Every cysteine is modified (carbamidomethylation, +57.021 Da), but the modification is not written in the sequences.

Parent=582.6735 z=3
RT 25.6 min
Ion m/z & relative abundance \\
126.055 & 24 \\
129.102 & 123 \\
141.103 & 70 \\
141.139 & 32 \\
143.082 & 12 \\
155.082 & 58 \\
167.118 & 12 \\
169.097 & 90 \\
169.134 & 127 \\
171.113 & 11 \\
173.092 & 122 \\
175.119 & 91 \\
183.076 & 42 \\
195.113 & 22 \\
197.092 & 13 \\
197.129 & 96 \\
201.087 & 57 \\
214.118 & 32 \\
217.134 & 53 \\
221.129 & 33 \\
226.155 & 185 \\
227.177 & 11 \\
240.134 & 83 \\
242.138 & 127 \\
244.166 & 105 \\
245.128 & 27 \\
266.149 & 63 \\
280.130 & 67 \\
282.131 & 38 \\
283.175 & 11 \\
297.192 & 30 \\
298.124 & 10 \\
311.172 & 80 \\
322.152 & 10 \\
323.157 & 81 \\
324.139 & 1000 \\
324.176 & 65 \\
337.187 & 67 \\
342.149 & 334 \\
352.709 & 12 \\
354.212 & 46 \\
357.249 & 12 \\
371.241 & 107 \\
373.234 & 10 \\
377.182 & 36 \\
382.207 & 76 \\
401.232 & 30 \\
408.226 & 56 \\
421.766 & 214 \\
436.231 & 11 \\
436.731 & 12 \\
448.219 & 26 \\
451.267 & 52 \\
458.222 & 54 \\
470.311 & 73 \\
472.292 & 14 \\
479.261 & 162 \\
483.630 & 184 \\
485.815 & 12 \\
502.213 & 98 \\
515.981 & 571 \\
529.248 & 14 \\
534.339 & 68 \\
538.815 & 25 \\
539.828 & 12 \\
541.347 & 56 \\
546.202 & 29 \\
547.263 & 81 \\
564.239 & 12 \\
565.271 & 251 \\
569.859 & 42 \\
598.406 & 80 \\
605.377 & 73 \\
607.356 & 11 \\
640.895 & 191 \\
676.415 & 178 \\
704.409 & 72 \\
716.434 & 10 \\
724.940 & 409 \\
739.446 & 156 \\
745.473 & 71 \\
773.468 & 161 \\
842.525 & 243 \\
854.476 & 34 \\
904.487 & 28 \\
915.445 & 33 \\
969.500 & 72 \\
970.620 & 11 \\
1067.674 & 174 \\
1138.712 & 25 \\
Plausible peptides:
#1 EAPPAAAAPKPFKVPVR (0.99)
Mods: none
Calculated monoisotopic mass: 1744.9988 Da
Error: -0.1 ppm
Matched intensity: 51%
Backbone bonds with an ion: 14 of 16
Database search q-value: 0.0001
Source protein: Peptidase, M16 (Pitrilysin) family (MXAN_1624, Q1DBU7)
Residues: 37-53
Neutral mass: 1744.999 Da
Order taken from the database: E1-A2, P15-V16
Labelled peaks: y15+++ (515.981); y14++ (724.940); y7 (842.525); y7++ (421.766); y12++ (640.895); y14+++ (483.630); y13++ (676.415); y9 (1067.674); int(PPAAAA) (479.261); y15++ (773.468); a2 (173.092); y3 (371.241); y1 (175.119); int(PAA) (240.134); int(PAAA) (311.172); y5 (598.406); int(PAAAA) (382.207); y4 (470.311); y11++ (605.377); y6 (745.473); y9++ (534.339); b3-H2O (280.130); int(APPA) (337.187); int(APP) (266.149); b2 (201.087); int(PPAAA) (408.226); y3-NH3 (354.212); b2-H2O (183.076); y10++ (569.859); b4-H2O (377.182); int(AAA) (214.118); int(APK) (297.192); b10 (904.487); b5-H2O (448.219); y10 (1138.712); int(PFKV) (472.292); y8++ (485.815); y8 (970.620); y14-NH3++ (716.434)

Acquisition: The sample comes from Myxococcus xanthus DK 1622. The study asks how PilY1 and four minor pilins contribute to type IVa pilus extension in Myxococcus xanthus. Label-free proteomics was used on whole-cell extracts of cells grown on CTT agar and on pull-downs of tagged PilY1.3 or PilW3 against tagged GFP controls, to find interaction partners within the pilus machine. The sample: strain: DK1622 derivative. Digest: trypsin. Mass spectrometer used: Q Exactive.